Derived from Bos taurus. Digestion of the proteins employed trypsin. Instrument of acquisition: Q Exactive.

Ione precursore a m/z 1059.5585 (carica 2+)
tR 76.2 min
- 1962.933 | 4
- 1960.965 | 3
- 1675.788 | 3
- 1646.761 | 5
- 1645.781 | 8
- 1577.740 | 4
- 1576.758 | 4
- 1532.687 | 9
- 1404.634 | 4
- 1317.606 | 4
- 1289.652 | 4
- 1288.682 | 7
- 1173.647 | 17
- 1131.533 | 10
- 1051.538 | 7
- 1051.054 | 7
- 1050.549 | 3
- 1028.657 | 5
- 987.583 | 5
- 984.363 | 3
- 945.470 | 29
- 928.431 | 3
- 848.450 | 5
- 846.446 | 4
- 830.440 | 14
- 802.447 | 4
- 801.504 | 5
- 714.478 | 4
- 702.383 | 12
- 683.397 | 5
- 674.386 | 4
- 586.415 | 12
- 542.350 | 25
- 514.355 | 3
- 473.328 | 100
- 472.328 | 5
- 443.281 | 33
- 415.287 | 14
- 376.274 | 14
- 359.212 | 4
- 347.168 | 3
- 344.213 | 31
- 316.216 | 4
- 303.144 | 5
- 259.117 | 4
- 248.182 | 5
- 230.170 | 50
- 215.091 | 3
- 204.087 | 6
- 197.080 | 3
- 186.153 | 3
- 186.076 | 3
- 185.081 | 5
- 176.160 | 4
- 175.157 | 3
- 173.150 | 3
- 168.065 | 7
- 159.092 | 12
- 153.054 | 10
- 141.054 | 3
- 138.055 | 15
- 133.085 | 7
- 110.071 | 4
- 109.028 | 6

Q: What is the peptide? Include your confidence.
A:
1. [+229.1629]-NVVC[+57.0215]QN[+0.9840]GEWSQLPK[+229.1629] (near certain, 99%)

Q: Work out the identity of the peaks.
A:
473.33: y2+
230.17: tag ion
443.28: b2+
344.21: b1+
945.47: b6+
542.35: b3+
1173.65: y8+
415.29: a2+
830.44: b5+
376.27: y1+
586.42: y3+
702.38: b4+
159.09: immonium W
1131.53: b8+
1532.69: b11+
1645.78: b12+
1051.05: p-NH3++
1288.68: y9+
801.50: y5+
987.58: y6+
674.39: a4+
316.22: a1+
1576.76: y11+
714.48: y4+
802.45: a5+
1404.63: b10+
1317.61: b9+
928.43: b6-NH3+
514.36: a3+
1050.55: p-H2O++

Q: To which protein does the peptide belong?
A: LOC790886 protein (LOC790886, A6QPD4), residues 315 to 328.

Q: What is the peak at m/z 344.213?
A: It is b1+ at m/z 344.213: the first residue (N), charge 1+.

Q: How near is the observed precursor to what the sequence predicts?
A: +2.0 ppm, based on a calculated m/z of 1059.5563.

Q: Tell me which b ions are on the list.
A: b1, b2, b3, b4, b5, b6, b8, b9, b10, b11 and b12.